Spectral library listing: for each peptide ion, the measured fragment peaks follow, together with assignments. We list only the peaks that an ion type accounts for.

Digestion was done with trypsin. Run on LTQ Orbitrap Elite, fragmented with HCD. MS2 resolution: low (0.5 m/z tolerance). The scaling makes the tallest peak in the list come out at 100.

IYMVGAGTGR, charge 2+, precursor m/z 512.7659
104.1   5 (imm M)
136.1   33 (imm Y)
231.1   5 (y5 2+)
249.2   78 (a2)
277.2   82 (b2)
390.2   11 (y4 or b3-H2O)
408.2   21 (b3)
409.2   5 (b3 13C)
461.3   13 (y5)
518.3   89 (y6)
519.2   16 (y6 13C)
617.4   58 (y7)
618.3   17 (y7 13C)
748.4   100 (y8)
749.4   28 (y8 13C)
911.5   24 (y9)
912.5   9 (y9 13C)
Confidence: firm, 99%

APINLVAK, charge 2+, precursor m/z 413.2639
129.1   22 (y1-H2O)
141.1   20 (a2)
147.1   16 (y1)
169.1   16 (b2)
200.2   5 (y2-H2O)
218.2   14 (y2)
317.3   9 (y3)
377.9   100 (y7 2+)
396.3   4 (b4)
430.3   5 (y4)
509.3   5 (b5)
544.4   33 (y5)
545.4   9 (y5 13C)
657.5   36 (y6)
658.5   10 (y6 13C)
754.5   10 (y7)
Confidence: firm, 99%

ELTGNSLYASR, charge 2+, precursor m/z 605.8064
136.1   13 (imm Y)
175.1   12 (y1)
215.1   87 (a2)
225.2   15 (b2-H2O)
243.1   33 (b2)
262.1   20 (y2)
326.2   24 (b3-H2O)
333.2   39 (y3)
484.9   9 (y9 2+)
496.3   84 (y4)
497.3   17 (y4 13C)
515.3   8 (b5)
541.2   7 (y10 2+)
584.3   18 (b6-H2O)
596.9   13 (precursor-H2O 2+)
609.3   27 (y5)
610.4   6 (y5 13C)
696.4   50 (y6)
810.5   22 (y7)
811.5   13 (y7 13C)
850.5   14 (y8-NH3 or a8)
867.4   64 (y8)
868.4   22 (y8 13C)
951.5   12 (y9-NH3)
968.6   100 (y9)
969.6   36 (y9 13C)
Confidence: firm, 99%

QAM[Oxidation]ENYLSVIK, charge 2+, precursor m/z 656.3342
129.1   47 (y1-H2O)
136.1   21 (imm Y)
147.1   54 (y1)
172.1   23 (a2)
183.1   18 (b2-NH3)
260.2   62 (y2)
330.1   54 (b3-NH3)
359.2   22 (y3)
446.3   56 (y4)
458.2   15 (b4-H2O)
459.2   34 (b4-NH3)
542.4   14 (y5-NH3)
559.3   23 (y5)
647.6   100 (precursor-H2O 2+)
722.5   32 (y6)
736.3   33 (b6-NH3)
836.6   38 (y7)
965.6   27 (y8)
966.6   17 (y8 13C)
1034.5   14 (b9-H2O)
Confidence: firm, 99%

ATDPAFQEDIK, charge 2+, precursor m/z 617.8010
129.1   10 (y1-H2O)
145.1   12 (a2)
147.0   8 (y1)
155.0   17 (b2-H2O)
173.1   13 (b2)
260.2   18 (y2 or a3)
270.1   28 (b3-H2O)
288.1   9 (b3)
375.2   5 (y3)
474.4   100 (y8 2+)
486.2   5 (y4-H2O)
504.3   6 (y4)
532.0   27 (y9 2+)
585.4   5 (b6-H2O)
603.4   4 (b6)
615.4   5 (y5-NH3)
632.3   8 (y5)
779.4   30 (y6)
780.5   8 (y6 13C)
850.5   17 (y7)
851.5   6 (y7 13C)
947.5   71 (y8)
948.5   24 (y8 13C)
1062.6   22 (y9)
1063.6   11 (y9 13C)
Confidence: firm, 99%

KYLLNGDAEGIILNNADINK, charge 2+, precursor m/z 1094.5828
261.2   83 (y2)
374.2   49 (y3)
387.3   30 (b3-H2O)
405.2   55 (b3)
489.3   47 (y4)
518.4   37 (b4)
560.4   65 (y5)
788.5   71 (y7)
804.5   63 (b7)
875.5   41 (b8)
901.5   97 (y8)
1004.7   76 (b9)
1014.6   100 (y9)
1015.5   31 (y9 13C)
1085.9   67 (precursor-H2O 2+)
1174.6   67 (b11)
1175.6   54 (b11 13C)
1184.8   86 (y11)
1287.7   59 (b12)
1400.8   42 (b13)
1556.9   35 (y15)
1670.9   54 (y16)
1672.0   46 (y16 13C)
Confidence: firm, 99%